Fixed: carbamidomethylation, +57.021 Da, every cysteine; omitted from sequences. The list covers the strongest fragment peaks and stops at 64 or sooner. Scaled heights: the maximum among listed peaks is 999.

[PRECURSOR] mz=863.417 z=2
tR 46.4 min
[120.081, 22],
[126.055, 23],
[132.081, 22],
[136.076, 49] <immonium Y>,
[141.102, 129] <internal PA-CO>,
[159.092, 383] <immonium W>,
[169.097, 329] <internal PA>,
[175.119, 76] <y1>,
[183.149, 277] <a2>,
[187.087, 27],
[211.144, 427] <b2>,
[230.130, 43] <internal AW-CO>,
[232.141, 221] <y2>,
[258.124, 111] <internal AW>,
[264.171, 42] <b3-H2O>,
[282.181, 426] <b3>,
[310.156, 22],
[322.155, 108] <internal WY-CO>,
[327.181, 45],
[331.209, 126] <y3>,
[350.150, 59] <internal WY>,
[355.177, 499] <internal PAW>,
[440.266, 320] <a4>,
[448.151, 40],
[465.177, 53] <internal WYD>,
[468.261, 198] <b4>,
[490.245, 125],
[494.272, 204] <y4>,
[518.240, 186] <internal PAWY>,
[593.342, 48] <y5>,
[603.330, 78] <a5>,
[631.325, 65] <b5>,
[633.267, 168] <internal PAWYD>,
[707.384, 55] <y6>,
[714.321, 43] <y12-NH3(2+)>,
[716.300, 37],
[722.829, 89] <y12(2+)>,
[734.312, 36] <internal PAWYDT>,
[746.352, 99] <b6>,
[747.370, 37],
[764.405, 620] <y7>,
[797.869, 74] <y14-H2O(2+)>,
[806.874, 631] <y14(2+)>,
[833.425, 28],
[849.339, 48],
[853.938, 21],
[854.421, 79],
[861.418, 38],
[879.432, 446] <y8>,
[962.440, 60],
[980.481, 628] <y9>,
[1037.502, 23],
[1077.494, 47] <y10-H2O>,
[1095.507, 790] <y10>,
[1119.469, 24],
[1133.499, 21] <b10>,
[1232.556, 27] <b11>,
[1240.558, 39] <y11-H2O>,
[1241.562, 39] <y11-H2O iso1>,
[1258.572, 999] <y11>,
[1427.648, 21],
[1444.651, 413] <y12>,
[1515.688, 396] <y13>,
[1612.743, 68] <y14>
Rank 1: IPAWYDTN[Deamidated]GNVYVGR
Certainty: 99%
Close rivals: nothing close
Mods: deamidation on N8; Chemical formula: C79H112N20O24; Bond coverage: 14 of 14; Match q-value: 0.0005; Order not shown by the fragments: none

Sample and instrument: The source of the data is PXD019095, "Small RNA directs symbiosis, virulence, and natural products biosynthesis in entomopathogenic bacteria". organism=Photorhabdus laumondii. Proteins were subjected to digestion with trypsin. The instrument was Q Exactive.